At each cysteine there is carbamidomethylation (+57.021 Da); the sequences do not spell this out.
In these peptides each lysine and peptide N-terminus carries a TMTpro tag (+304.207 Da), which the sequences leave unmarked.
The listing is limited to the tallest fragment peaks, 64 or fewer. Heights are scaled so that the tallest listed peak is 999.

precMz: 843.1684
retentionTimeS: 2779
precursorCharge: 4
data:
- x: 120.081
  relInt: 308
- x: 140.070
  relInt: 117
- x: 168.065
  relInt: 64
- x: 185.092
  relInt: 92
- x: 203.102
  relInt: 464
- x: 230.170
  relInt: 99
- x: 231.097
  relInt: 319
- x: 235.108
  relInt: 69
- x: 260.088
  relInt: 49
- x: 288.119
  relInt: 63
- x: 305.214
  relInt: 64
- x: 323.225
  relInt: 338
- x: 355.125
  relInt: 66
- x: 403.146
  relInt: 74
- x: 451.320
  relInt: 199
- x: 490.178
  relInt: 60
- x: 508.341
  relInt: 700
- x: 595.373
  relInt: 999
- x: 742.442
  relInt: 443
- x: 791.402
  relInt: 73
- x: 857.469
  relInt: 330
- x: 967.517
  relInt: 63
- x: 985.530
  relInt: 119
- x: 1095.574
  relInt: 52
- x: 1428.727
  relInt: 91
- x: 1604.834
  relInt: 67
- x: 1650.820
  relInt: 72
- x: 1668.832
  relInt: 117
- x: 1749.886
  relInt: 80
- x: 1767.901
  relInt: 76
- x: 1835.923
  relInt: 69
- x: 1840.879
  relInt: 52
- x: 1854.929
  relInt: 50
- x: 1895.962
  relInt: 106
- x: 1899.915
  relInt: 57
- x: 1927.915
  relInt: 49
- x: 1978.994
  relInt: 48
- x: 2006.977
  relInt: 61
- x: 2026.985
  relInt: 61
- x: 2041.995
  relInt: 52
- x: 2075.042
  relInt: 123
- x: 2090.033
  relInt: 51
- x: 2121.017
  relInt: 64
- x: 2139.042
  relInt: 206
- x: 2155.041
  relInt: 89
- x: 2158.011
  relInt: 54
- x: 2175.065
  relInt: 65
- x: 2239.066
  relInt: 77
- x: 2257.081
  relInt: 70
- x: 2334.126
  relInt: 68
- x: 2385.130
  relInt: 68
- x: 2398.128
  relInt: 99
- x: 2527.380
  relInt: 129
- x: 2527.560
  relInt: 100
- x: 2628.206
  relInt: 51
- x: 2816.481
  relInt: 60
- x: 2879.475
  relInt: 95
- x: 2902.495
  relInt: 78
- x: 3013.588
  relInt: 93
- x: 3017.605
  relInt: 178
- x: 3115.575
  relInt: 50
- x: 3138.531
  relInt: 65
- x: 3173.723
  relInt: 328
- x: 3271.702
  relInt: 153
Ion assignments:
451.320	y1 +K
508.341	y2 +G
595.373	y3 +S
742.442	y4 +F
857.469	y5 +D
985.530	y6 +Q
1428.727	y10
1840.879	y13 +M[+15.9949]HQ
2158.011	b18
2257.081	b19 +V
2385.130	b20 +Q
2628.206	b22 +QD
967.517	y6-18
1095.574	y7-18
2006.977	b17-64
2239.066	b19-18
185.092	internal SP
235.108	internal FS
260.088	internal GDS
120.081	imm(F)
305.214	intact tag
Proposed peptide: TEGDSPAAALSPQM[+15.9949]HQESVQQDFSGK (prob. 90%)
Mods: oxidation on M14 | Formula: C130[13C]14H227N35[15N]4O51S | Matched intensity: 46% | Bonds covered: 10 of 25 | Stretches of unproven order: T1-Q13, M14-Q16, E17-S18

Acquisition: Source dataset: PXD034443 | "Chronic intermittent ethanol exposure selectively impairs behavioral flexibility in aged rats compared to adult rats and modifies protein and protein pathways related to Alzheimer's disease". The sample was sourced from Rattus norvegicus. Sample details: material: hippocampus; time: young adult (8 weeks old at start); tmt mix: ethanol gavage and water gavage rats; fraction: 17. The enzyme used for digestion was trypsin. The experiment used Q Exactive HF as its mass spectrometer.